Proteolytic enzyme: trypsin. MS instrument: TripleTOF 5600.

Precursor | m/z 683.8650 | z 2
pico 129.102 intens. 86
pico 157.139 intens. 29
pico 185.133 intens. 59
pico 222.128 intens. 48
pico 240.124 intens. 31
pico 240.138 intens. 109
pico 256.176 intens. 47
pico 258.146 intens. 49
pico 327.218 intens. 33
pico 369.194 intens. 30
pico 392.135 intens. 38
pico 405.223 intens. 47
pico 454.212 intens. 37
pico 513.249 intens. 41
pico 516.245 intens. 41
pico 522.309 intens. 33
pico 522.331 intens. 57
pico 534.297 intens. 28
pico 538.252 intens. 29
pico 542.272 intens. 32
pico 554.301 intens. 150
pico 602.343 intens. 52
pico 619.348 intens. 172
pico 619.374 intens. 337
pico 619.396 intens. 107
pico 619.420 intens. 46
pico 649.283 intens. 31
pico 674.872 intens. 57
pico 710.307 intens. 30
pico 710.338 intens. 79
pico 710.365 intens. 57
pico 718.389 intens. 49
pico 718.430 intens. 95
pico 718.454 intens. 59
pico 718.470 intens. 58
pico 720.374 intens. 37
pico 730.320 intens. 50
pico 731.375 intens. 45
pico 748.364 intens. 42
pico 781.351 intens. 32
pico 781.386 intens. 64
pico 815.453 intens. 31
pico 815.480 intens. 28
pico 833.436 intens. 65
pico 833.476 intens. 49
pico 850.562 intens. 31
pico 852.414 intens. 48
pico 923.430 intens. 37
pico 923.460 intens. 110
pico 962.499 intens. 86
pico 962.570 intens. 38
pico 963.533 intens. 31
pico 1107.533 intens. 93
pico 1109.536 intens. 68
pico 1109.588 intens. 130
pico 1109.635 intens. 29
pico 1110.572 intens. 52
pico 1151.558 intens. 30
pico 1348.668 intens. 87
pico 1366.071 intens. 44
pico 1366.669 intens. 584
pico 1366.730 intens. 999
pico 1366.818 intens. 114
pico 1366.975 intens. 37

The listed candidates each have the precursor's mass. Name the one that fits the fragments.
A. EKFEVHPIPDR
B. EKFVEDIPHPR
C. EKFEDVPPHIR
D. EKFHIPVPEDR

EKFEDVPPHIR (C).

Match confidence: 0.99
Marked peaks: b(2)-H2O (240.14) | b(2) (258.15) | b(3) (405.22) | b(4)-H2O (516.25) | y(4) (522.31) | y(5)-NH3 (602.34) | y(10)++ (619.35) | y(5) (619.37) | b(5) (649.28) | prec-H2O++ (674.87) | y(6) (718.43) | b(6)-H2O (730.32) | b(6) (748.36) | y(7)-H2O (815.45) | y(7) (833.48) | y(8) (962.50) | y(9) (1109.59) | prec (1366.73)